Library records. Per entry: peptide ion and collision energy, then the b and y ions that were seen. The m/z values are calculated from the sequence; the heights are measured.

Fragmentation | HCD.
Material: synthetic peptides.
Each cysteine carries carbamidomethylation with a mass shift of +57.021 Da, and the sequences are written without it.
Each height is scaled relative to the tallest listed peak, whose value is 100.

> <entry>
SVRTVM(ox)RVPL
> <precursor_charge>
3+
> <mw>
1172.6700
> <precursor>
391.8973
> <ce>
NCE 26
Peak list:
picco 132.102 int. 1 "y1"; picco 172.108 int. 1 "b3(2+)"
picco 187.108 int. 8 "b2"; picco 222.632 int. 2 "b4(2+)"
picco 229.155 int. 37 "y2"; picco 272.166 int. 2 "b5(2+)"
picco 316.183 int. 9 "y5(2+)"; picco 328.223 int. 1 "y3"
picco 343.209 int. 3 "b3"; picco 345.684 int. 1 "b6(2+)"
picco 365.718 int. 1 "y6(2+)"; picco 423.734 int. 77 "b7(2+)"
picco 444.257 int. 12 "b4"; picco 473.269 int. 99 "b8(2+)"
picco 484.324 int. 10 "y4"; picco 494.292 int. 100 "y8(2+)"
picco 521.795 int. 1 "b9(2+)"; picco 543.325 int. 6 "b5"
picco 543.826 int. 27 "y9(2+)"; picco 631.360 int. 24 "y5"
picco 690.360 int. 1 "b6"; picco 730.428 int. 1 "y6"
picco 831.476 int. 1 "y7"

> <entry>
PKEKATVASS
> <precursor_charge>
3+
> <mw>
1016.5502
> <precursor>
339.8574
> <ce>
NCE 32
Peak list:
picco 106.050 int. 100 "y1"; picco 193.082 int. 21 "y2"
picco 226.155 int. 17 "b2"; picco 328.192 int. 12 "b6(2+)"
picco 355.198 int. 11 "b3"; picco 377.727 int. 16 "b7(2+)"
picco 413.245 int. 7 "b8(2+)"; picco 483.293 int. 6 "b4"
picco 554.330 int. 10 "b5"; picco 655.377 int. 15 "b6"

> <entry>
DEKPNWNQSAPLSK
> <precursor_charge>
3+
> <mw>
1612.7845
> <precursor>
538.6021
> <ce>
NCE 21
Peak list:
picco 147.113 int. 3 "y1"; picco 222.644 int. 7 "y4(2+)"
picco 234.145 int. 10 "y2"; picco 245.077 int. 31 "b2"
picco 258.163 int. 1 "y5(2+)"; picco 301.679 int. 2 "y6(2+)"
picco 347.229 int. 1 "y3"; picco 365.708 int. 12 "y7(2+)"
picco 373.172 int. 5 "b3"; picco 385.677 int. 8 "b6(2+)"
picco 422.730 int. 13 "y8(2+)"; picco 442.698 int. 33 "b7(2+)"
picco 444.282 int. 47 "y4"; picco 506.728 int. 41 "b8(2+)"
picco 515.319 int. 43 "y5"; picco 515.769 int. 7 "y9(2+)"
picco 550.244 int. 11 "b9(2+)"; picco 584.267 int. 18 "b5"
picco 585.762 int. 1 "b10(2+)"; picco 602.351 int. 100 "y6"
picco 621.317 int. 20 "y11(2+)"; picco 685.365 int. 48 "y12(2+)"
picco 730.409 int. 44 "y7"; picco 734.347 int. 3 "b13(2+)"
picco 770.347 int. 23 "b6"; picco 844.452 int. 11 "y8"
picco 884.390 int. 15 "b7"; picco 1012.448 int. 1 "b8"